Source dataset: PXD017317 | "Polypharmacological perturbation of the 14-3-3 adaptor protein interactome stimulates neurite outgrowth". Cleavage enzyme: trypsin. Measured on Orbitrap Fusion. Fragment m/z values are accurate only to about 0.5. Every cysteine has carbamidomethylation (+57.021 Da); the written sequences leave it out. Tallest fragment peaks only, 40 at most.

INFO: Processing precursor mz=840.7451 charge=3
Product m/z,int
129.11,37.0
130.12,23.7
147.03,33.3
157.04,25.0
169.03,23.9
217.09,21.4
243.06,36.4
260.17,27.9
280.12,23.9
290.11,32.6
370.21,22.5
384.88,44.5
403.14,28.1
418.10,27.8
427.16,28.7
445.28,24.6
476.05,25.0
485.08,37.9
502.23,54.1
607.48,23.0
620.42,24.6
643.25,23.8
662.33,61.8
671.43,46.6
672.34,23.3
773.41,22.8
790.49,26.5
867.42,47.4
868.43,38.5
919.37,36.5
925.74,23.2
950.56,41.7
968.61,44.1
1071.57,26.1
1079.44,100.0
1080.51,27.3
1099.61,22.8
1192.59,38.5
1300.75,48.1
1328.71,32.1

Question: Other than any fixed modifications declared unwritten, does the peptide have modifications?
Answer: Modifications to report: none.

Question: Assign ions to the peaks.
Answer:
- 147.03: y1 +K
- 260.17: y2 +I
- 445.28: y4 +GQ
- 502.23: y5 +G
- 662.33: y6 +C
- 790.49: y7 +Q
- 919.37: y8 +E
- 1079.44: y9 +C
- 1192.59: y10 +I
- 925.74: y17(2+)
- 427.16: b4
- 671.43: b6 +PF
- 384.88: b7(2+) +P
- 867.42: b8 +V
- 968.61: b9 +T
- 485.08: b9(2+)
- 1099.61: b10 +M
- 1328.71: b13 +TGA
- 129.11: y1-18
- 370.21: y3-18
- 773.41: y7-17
- 950.56: b9-18
- 620.42: b12-18(2+)
- 243.06: a3
- 643.25: a6
- 1071.57: a10
- 672.34: b6 13C
- 1080.51: y9 13C

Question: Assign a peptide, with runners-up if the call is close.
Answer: GNVRPFPVTMTGAICEQCGGQIK 99%

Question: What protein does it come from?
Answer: Prickle planar cell polarity protein 2 (Prickle2, A0ABK0LLG8), residues 116 to 138.

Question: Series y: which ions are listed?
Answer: y1, y2, y4, y5, y6, y7, y8, y9, y10 and y17.